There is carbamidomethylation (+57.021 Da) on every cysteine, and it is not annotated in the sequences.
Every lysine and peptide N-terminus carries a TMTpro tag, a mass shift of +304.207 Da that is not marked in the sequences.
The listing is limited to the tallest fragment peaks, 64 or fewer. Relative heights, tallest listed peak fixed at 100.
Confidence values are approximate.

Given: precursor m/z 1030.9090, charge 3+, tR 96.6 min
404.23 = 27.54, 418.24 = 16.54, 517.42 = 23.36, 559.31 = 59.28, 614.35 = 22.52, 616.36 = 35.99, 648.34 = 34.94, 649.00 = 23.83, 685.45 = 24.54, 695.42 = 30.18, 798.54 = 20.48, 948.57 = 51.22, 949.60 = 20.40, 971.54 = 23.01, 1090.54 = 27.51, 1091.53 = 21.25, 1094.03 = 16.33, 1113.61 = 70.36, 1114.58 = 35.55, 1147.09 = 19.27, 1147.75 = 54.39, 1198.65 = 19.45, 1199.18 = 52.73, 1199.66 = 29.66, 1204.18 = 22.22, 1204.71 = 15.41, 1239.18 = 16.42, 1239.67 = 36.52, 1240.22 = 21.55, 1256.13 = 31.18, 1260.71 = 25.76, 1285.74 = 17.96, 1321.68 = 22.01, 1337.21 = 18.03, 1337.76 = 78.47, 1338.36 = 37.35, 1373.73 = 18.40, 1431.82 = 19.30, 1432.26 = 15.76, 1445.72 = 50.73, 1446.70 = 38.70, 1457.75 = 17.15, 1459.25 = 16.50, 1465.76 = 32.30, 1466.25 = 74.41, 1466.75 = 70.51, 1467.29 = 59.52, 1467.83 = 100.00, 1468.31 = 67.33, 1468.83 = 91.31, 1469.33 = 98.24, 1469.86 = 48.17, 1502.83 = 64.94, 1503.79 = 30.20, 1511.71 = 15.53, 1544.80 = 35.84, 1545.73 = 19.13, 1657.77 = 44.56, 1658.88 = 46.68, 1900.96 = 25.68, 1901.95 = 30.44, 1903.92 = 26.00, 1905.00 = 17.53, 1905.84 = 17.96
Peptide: IYNPLGQQYEAVDRDLLLAYK 90%
Cleavages seen: 8 of 20; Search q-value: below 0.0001; Source protein: Pyruvate dehydrogenase E1 component (KY5_2447, A0A291Q7I9); Residues: 554-574; Species: Streptomyces formicae; Neutral mass: 3089.705 Da
Annotated peaks:
y2	614.35
y3	685.45
y4	798.54
y8++	648.34
y16++	1094.03
y18++	1198.65
y19++	1256.13
y20++	1337.21
b1	418.24
b3	695.42
b17++	1147.09
b19++	1239.67
b7 or b16++	1090.54

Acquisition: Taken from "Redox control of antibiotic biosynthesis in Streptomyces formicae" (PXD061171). Species: Streptomyces formicae. The sample: material: whole-cell biomass; medium: SFM agar; time: 5 days growth. The sample was digested using trypsin. Spectra were acquired by CID fragmentation; the instrument was Orbitrap Eclipse. MS2 resolution: low (0.5 m/z tolerance).